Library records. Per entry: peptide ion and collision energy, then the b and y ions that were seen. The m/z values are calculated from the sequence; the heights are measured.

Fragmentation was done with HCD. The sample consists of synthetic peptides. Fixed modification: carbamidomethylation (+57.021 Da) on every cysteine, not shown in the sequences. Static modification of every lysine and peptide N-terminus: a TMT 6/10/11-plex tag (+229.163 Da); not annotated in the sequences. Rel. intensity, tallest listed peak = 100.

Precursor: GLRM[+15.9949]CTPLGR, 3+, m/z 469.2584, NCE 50
175.119; 100% <y1>
221.642; 8% <y4(2+)>
232.140; 30% <y2>
278.692; 38% <b3(2+)>
287.192; 68% <b1>
345.224; 29% <y3>
352.210; 3% <b4(2+)>
400.276; 55% <b2>
442.277; 85% <y4>
543.325; 20% <y5>
556.377; 2% <b3>
616.328; 1% <b9(2+)>
703.356; 13% <y6>

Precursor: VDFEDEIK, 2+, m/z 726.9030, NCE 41
329.239; 33% <b1>
376.276; 61% <y1>
444.266; 100% <b2>
489.360; 27% <y2>
591.334; 16% <b3>
618.402; 30% <y3>
720.377; 19% <b4>
733.429; 13% <y4>
835.404; 66% <b5>
862.472; 6% <y5>
964.446; 31% <b6>
1009.540; 11% <y6>
1077.530; 6% <b7>
1124.567; 8% <y7>

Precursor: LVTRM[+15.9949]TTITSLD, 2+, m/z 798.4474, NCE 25
247.129; 7% <y2>
334.161; 4% <y3>
343.254; 12% <b1>
435.209; 9% <y4>
442.323; 5% <b2>
474.281; 4% <b6(2+)>
524.805; 3% <b7(2+)>
581.347; 24% <b8(2+)>
631.871; 29% <b9(2+)>
675.387; 53% <b10(2+)>
699.471; 3% <b4>
731.929; 100% <b11(2+)>
1154.572; 2% <y10>
1161.686; 7% <b8>
1253.641; 5% <y11>
1262.734; 4% <b9>

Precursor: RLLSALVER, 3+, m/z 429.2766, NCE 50
175.119; 100% <y1>
193.639; 36% <b1(2+)>
250.181; 6% <b2(2+)>
304.162; 16% <y2>
306.723; 3% <b3(2+)>
350.239; 23% <b4(2+)>
385.758; 15% <b5(2+)>
386.271; 13% <b1>
403.230; 23% <y3>
442.300; 3% <b6(2+)>
499.355; 2% <b2>
516.314; 11% <y4>
587.351; 8% <y5>
674.383; 7% <y6>
699.471; 9% <b4>
770.509; 6% <b5>
787.467; 2% <y7>
900.551; 1% <y8>

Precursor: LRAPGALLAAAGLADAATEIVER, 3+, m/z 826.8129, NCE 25
175.119; 6% <y1>
304.162; 5% <y2>
403.230; 7% <y3>
454.798; 4% <b7(2+)>
511.340; 20% <b8(2+)>
516.314; 7% <y4>
537.775; 1% <y10(2+)>
546.858; 39% <b9(2+)>
582.377; 69% <b10(2+)>
594.317; 2% <y11(2+)>
617.895; 100% <b11(2+)>
622.828; 3% <y12(2+)>
645.357; 6% <y5>
646.406; 84% <b12(2+)>
658.346; 4% <y13(2+)>
693.865; 3% <y14(2+)>
702.948; 92% <b13(2+)>
724.467; 1% <b5>
729.383; 1% <y15(2+)>
738.467; 72% <b14(2+)>
746.404; 19% <y6>
795.504; 3% <b6>
795.980; 45% <b15(2+)>
817.441; 24% <y7>
831.499; 34% <b16(2+)>
867.017; 22% <b17(2+)>
888.479; 23% <y8>
917.541; 9% <b18(2+)>
982.062; 8% <b19(2+)>
1003.505; 47% <y9>
1021.672; 5% <b8>
1038.604; 10% <b20(2+)>
1074.543; 56% <y10>
1088.139; 7% <b21(2+)>
1092.709; 6% <b9>
1152.660; 6% <b22(2+)>
1163.746; 5% <b10>
1187.627; 12% <y11>
1234.783; 4% <b11>
1244.648; 39% <y12>
1291.805; 5% <b12>
1315.685; 16% <y13>
1386.722; 8% <y14>
1457.759; 5% <y15>

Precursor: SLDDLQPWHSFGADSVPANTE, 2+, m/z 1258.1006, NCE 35
148.060; 1% <y1>
249.108; 8% <y2>
317.202; 12% <b1>
363.151; 8% <y3>
430.286; 8% <b2>
434.188; 2% <y4>
531.241; 55% <y5>
545.313; 32% <b3>
630.309; 3% <y6>
660.340; 82% <b4>
704.857; 18% <b10(2+)>
773.424; 33% <b5>
778.391; 4% <b11(2+)>
806.901; 9% <b12(2+)>
842.420; 6% <b13(2+)>
899.934; 15% <b14(2+)>
901.483; 100% <b6>
928.434; 1% <y17(2+)>
943.450; 7% <b15(2+)>
992.984; 2% <b16(2+)>
998.536; 9% <b7>
1184.615; 18% <b8>
1321.674; 5% <b9>
1408.706; 2% <b10>

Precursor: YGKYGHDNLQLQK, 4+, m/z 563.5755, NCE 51
376.276; 35% <y1>
388.890; 4% <b6(3+)>
393.234; 7% <b1>
404.260; 28% <b3(2+)>
427.233; 13% <b7(3+)>
427.909; 3% <y9(3+)>
465.247; 3% <b8(3+)>
485.792; 25% <b4(2+)>
486.806; 2% <y6(2+)>
504.334; 20% <y2>
514.302; 100% <b5(2+)>
582.832; 5% <b6(2+)>
583.323; 1% <b11(3+)>
617.418; 11% <y3>
640.345; 9% <b7(2+)>
641.359; 2% <y9(2+)>
697.367; 3% <b8(2+)>
745.477; 2% <y4>

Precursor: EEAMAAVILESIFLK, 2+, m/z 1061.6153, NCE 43
359.213; 43% <b1>
376.276; 66% <y1>
488.255; 75% <b2>
489.360; 31% <y2>
559.292; 79% <b3>
636.428; 25% <y3>
690.333; 76% <b4>
749.512; 6% <y4>
761.370; 87% <b5>
832.407; 100% <b6>
836.544; 9% <y5>
931.476; 54% <b7>
965.587; 4% <y6>
1044.560; 17% <b8>
1078.671; 4% <y7>
1157.644; 4% <b9>
1191.755; 3% <y8>
1286.686; 3% <b10>

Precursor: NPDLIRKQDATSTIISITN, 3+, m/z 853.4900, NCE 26
133.061; 10% <y1>
234.108; 49% <y2>
344.213; 4% <b1>
347.193; 4% <y3>
434.225; 8% <y4>
547.309; 4% <y5>
556.293; 14% <b3>
712.443; 3% <b8(2+)>
761.440; 1% <y7>
769.956; 38% <b9(2+)>
782.461; 1% <b5>
805.475; 3% <b10(2+)>
848.472; 100% <y8>
855.999; 3% <b11(2+)>
899.515; 1% <b12(2+)>
950.039; 9% <b13(2+)>
1002.089; 8% <y16(2+)>
1006.581; 24% <b14(2+)>
1020.557; 3% <y10>
1063.123; 29% <b15(2+)>
1106.639; 23% <b16(2+)>
1108.128; 1% <y18(2+)>
1163.181; 13% <b17(2+)>
1213.705; 3% <b18(2+)>

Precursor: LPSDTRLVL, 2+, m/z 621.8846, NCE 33
231.170; 5% <y2>
343.254; 67% <b1>
344.254; 11% <y3>
450.261; 13% <b6(2+)>
450.761; 9% <y8(2+)>
506.803; 6% <b7(2+)>
527.339; 2% <b3>
556.337; 14% <b8(2+)>
601.403; 100% <y5>
642.366; 91% <b4>
743.414; 1% <b5>
900.515; 43% <y8>